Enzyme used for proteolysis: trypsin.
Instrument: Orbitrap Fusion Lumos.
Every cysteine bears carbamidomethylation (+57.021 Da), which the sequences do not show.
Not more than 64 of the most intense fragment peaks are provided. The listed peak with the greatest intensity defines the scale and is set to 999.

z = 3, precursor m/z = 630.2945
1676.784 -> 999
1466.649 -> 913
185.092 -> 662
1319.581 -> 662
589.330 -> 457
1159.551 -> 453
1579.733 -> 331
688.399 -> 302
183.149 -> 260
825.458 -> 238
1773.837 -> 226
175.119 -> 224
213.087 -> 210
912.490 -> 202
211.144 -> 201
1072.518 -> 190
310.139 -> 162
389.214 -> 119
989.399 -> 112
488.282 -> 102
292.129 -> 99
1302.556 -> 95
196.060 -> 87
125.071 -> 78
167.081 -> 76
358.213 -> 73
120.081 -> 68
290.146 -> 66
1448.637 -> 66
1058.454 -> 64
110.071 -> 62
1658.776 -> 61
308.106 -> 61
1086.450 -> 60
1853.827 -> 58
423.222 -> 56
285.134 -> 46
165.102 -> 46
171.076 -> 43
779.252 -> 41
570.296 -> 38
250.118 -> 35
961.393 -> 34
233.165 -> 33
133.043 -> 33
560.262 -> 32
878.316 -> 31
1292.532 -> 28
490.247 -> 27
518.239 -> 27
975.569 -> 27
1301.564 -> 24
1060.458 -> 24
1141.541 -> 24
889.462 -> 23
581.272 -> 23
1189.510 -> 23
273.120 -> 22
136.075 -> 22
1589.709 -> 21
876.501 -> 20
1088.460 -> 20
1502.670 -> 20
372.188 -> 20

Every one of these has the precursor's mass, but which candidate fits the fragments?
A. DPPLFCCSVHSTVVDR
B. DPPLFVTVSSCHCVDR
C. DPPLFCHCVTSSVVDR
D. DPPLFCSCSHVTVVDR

(D)
Per candidate, the matched b and y ions number 16 for A, 12 for B, 14 for C and 19 for D.

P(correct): 0.99
Annotated peaks: 110.07: imm. H, 120.08: imm. F, 133.04: imm. C(cam), 175.12: y1, 183.15: int. PL-CO, 185.09: a2, 211.14: int. PL, 213.09: b2, 273.12: y2-NH3, 290.15: y2, 292.13: b3-H2O, 308.11: int. FC, 310.14: b3, 358.21: int. PLF, 372.19: y3-NH3, 389.21: y3, 423.22: b4, 488.28: y4, 518.24: int. PLFC, 570.30: b5, 589.33: y5, 688.40: y6, 825.46: y7, 912.49: y8, 1072.52: y9, 1141.54: y10-H2O, 1159.55: y10, 1301.56: y11-H2O, 1302.56: y11-NH3, 1319.58: y11, 1448.64: y12-H2O, 1466.65: y12, 1579.73: y13, 1658.78: y14-H2O, 1676.78: y14, 1773.84: y15